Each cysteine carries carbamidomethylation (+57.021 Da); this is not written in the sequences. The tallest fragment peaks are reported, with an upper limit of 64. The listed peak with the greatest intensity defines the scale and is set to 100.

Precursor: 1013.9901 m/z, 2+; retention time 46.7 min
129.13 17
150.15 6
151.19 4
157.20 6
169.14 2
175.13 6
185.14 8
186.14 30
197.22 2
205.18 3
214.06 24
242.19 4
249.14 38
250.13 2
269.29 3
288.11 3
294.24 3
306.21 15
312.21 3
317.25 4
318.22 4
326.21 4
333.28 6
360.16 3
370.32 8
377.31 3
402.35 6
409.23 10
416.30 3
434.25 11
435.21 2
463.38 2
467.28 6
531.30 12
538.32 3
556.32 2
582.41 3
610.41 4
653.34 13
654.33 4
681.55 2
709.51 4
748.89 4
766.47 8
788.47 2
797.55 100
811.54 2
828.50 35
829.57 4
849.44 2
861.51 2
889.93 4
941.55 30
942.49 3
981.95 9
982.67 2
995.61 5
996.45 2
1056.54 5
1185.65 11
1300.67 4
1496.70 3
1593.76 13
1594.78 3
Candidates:
1) TM[Oxidation]GKPPVDEDIPAEEQVR [99%]
Modified residues: oxidation on M2
Elemental formula: C85H139N23O32S
Error: -1.0 ppm
Explained intensity: 58%
Bond coverage: 10 of 17
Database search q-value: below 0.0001
Observed mass: 2025.966 Da
Assignments: {"175.13": "y1", "402.35": "y3", "828.50": "y7", "941.55": "y8", "1056.54": "y9", "1185.65": "y10", "1300.67": "y11", "1593.76": "y14", "797.55": "y14^2", "861.51": "y15^2", "889.93": "y16^2", "249.14": "b2", "306.21": "b3", "434.25": "b4", "157.20": "y1-H2O", "288.11": "b3-H2O", "416.30": "b4-H2O", "610.41": "b6-H2O", "709.51": "b7-H2O", "531.30": "b5 or y4", "435.21": "b4 13C", "829.57": "y7 13C", "942.49": "y8 13C", "1594.78": "y14 13C"}

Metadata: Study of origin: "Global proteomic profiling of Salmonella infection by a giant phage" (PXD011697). Sample details: organism: Salmonella enterica serovar Typhimurium; material: cells; medium: M9CA medium with glucose. Protein digestion was performed with trypsin. Mass spectrometer: Orbitrap Fusion Lumos. Fragment tolerance: 0.5 m/z.